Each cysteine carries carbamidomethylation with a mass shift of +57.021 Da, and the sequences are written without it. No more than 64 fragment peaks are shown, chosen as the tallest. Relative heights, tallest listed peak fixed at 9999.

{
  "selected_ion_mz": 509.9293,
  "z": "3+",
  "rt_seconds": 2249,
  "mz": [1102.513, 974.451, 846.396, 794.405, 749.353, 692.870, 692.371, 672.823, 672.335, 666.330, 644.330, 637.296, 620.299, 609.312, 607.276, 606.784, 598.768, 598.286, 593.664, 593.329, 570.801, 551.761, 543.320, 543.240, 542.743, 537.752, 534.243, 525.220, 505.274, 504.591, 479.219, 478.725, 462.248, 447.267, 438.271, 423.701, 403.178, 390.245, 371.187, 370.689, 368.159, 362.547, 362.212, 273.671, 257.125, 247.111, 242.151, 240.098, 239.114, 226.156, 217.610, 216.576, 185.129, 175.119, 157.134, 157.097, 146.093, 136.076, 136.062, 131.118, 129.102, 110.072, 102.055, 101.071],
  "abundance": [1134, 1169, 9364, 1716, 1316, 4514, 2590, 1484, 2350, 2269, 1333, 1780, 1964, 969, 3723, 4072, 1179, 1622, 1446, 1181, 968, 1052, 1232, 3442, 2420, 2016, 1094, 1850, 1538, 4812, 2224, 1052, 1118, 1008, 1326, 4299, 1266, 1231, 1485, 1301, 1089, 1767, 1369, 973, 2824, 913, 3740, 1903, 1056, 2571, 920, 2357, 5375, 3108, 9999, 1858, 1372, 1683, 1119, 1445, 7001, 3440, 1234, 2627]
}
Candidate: ALLQQQPEDDSKR, near certain, 99%
Modifications: none
Molecular formula: C63H106N20O24
Monoisotopic mass: 1526.7689 Da
Matched intensity: 44%
Backbone bonds with an ion: 8 of 12
Protein: Signal recognition particle subunit SRP68 (Srp68, Q8BMA6)
Protein positions: 404-416
Species: Mus musculus
Precursor neutral mass: 1526.766 Da
Marked peaks: {"101.071": "Imm-Q", "102.055": "Imm-E", "157.134": "a2", "175.119": "y1", "185.129": "b2", "242.151": "int. LQ", "257.125": "int. QQ", "390.245": "y3", "423.701": "y7++", "478.725": "y8-H2O++", "479.219": "y8-NH3++", "505.274": "y4", "551.761": "y9++", "606.784": "y10-H2O++", "607.276": "y10-NH3++", "620.299": "y5", "672.335": "y11++", "846.396": "y7", "974.451": "y8", "1102.513": "y9"}

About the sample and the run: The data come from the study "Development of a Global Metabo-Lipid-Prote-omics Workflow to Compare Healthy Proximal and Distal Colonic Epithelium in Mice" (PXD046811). The biological source of the sample is Mus musculus. The proteins had been digested by trypsin. For these measurements the instrument was Q Exactive HF-X and fragmentation was done by HCD.